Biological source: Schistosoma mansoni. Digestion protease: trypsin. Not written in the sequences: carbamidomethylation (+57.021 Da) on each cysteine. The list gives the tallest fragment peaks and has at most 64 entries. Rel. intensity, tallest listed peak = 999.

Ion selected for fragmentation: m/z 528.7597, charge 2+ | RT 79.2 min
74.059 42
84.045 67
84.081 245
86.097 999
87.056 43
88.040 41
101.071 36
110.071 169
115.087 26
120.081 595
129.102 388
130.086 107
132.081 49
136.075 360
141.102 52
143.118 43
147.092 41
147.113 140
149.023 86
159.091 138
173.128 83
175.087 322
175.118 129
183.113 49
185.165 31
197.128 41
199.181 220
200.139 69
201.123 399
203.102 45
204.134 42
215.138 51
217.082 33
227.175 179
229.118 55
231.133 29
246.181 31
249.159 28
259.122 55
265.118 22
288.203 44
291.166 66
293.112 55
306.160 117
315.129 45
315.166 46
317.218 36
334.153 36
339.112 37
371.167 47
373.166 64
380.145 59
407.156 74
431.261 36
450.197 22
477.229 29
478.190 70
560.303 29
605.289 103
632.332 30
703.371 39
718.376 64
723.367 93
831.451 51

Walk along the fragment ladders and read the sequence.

With m/z 528.7597 and charge 2+, the precursor has a neutral mass of 1055.505 Da.

y ions in order from the C-terminus, measured from water plus a proton (19.018):
y1 147.113: +128.095 = K
y2 246.181: +99.068 = V
y3 317.218: +71.037 = A
y4 431.261: +114.043 = N
y5 560.303: +129.042 = E
y6 723.367: +163.064 = Y
Beyond the last y ion, up to the whole peptide (MH+): 333.15 = possibly F + W (order not shown)

From these steps alone: [333.15]YENAVK.

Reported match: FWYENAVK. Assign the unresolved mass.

- FW: calculated 333.148, observed 333.15
The whole peptide comes to 1055.508 Da, against 1055.505 measured.

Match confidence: 0.99
Interpreted peaks: 120.081 immonium F; 129.102 y1-H2O+; 136.075 immonium Y; 84.081 immonium K-NH3; 147.113 y1+; 159.091 immonium W; 306.160 a2+; 130.086 y1-NH3+; 723.367 y6+; 407.156 int. YEN; 478.190 int. YENA; 84.045 immonium E-H2O; 315.129 int. ENA; 87.056 immonium N; 334.153 b2+; 317.218 y3+; 431.261 y4+; 246.181 y2+; 560.303 y5+